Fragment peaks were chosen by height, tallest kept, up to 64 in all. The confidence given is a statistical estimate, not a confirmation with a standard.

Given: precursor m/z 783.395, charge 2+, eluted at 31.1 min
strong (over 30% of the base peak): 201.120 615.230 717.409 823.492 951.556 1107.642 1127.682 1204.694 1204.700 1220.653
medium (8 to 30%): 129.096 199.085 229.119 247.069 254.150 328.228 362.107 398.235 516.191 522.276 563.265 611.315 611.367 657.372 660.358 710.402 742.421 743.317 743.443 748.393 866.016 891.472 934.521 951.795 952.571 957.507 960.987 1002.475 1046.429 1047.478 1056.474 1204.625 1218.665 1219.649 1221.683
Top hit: MDDPGVQLVTSIYK (confidence 0.90)
PTMs: none
Molecular formula: C69H112N16O23S
Bonds covered: 6 of 13
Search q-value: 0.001
Precursor neutral mass: 1564.775 Da
Residues whose order the peaks leave open: M1-D2, G5-V6, V9-K14
Ions assigned:
- internal-PGV, 254.150
- b3, 362.107
- y12^2+, 660.358
- y6, 710.402
- b7, 743.317
- y7, 823.492
- y8-17, 934.521
- y8, 951.556
- y10, 1107.642
- y11, 1204.694

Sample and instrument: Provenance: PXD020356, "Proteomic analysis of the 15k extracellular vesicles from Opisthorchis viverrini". The sample was taken from Opisthorchis viverrini. The sample: material: extracellular vesicles pelleting at 15,000 g (microvesicles); extract: EV cargo (luminal) proteins. The digestion used trypsin. Instrument | TripleTOF 6600.